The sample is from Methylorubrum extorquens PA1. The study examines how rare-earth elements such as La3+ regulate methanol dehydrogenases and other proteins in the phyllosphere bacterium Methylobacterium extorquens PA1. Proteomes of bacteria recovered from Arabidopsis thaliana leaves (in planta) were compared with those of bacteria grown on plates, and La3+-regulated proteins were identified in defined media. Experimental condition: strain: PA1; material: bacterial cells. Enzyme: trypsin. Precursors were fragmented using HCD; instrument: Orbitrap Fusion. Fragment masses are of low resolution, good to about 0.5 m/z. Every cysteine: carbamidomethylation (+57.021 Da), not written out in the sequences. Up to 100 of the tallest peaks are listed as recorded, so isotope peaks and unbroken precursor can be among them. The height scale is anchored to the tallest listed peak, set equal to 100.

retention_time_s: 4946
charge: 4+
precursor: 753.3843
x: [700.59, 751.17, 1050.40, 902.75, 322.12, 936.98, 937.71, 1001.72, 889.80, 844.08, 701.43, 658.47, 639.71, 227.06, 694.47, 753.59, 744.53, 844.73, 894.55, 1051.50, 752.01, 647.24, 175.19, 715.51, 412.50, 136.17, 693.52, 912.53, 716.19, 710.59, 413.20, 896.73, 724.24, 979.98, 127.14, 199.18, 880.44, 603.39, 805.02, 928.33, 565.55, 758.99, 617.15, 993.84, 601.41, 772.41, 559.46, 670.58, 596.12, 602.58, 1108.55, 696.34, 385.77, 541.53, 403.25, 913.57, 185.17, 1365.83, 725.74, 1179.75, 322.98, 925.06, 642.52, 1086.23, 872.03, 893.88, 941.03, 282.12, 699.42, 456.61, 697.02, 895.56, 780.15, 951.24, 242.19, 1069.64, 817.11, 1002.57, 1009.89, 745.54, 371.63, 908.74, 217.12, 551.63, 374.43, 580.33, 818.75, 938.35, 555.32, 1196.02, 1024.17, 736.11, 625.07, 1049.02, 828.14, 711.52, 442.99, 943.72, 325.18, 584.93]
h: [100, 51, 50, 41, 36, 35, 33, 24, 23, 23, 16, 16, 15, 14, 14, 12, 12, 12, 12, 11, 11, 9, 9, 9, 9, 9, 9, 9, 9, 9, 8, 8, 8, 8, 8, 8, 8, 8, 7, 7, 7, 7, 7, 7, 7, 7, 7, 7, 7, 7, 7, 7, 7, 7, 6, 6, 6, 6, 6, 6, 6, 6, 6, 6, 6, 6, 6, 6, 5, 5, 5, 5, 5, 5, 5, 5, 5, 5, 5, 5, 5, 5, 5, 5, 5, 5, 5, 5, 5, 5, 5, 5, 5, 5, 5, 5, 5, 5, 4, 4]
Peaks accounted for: 700.59 y18(3+); 751.17 y13(2+); 1050.40 y18(2+); 322.12 y2; 936.98 y16(2+) or y25(3+); 1001.72 y17(2+); 844.08 y14(2+); 744.53 b7; 894.55 b9-H2O; 175.19 y1; 715.51 y12(2+); 912.53 b9; 896.73 b17-H2O(2+); 724.24 y19(3+); 913.57 b9 M+1; 185.17 b2-H2O; 941.03 b18(2+); 745.54 b7 M+1; 908.74 y15(2+); 555.32 b5-H2O
Best candidate: AMLKENGPAPEGEWADLAVLEPVRDFR (confidence 0.99)
Modifications: none
Theoretical neutral mass: 3009.5018 Da
Mass error: +2.1 ppm
Share of listed intensity explained: 40%
Bonds covered: 11 of 26
Observed mass: 3009.508 Da